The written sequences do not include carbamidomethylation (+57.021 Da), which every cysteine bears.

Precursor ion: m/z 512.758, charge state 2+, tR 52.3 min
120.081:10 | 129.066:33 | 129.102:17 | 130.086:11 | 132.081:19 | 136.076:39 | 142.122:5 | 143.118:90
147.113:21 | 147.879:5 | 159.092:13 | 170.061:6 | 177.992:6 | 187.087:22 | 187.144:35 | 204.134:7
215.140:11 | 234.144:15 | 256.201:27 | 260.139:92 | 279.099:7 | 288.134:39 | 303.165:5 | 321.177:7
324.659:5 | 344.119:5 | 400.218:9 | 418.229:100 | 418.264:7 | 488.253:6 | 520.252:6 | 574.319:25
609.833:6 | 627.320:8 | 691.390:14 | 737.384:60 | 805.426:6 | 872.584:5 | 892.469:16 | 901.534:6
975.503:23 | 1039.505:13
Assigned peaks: 129.102 is y1-H2O, 130.086 is y1-NH3, 136.076 is Y immonium, 147.113 is y1, 159.092 is W immonium, 234.144 is y2, 260.139 is a2, 288.134 is b2, 303.165 is y3-H2O, 321.177 is y3, 400.218 is y4-H2O, 418.229 is y4, 574.319 is y6, 737.384 is y7
Suggested sequence: TWYGVPSSK - 99%
Precursor neutral mass: 1023.501 Da

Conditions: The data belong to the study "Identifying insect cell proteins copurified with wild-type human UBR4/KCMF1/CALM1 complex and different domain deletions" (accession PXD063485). The sample comes from Trichoplusia ni. Conditions of this sample: strain: High Five cells; material: purified recombinant human UBR4/KCMF1/CALM1 complex with copurified insect proteins; extract: HisTrap affinity and size-exclusion purification. Cleaved with trypsin. Acquisition details: instrument Orbitrap Exploris 480, fragmentation HCD.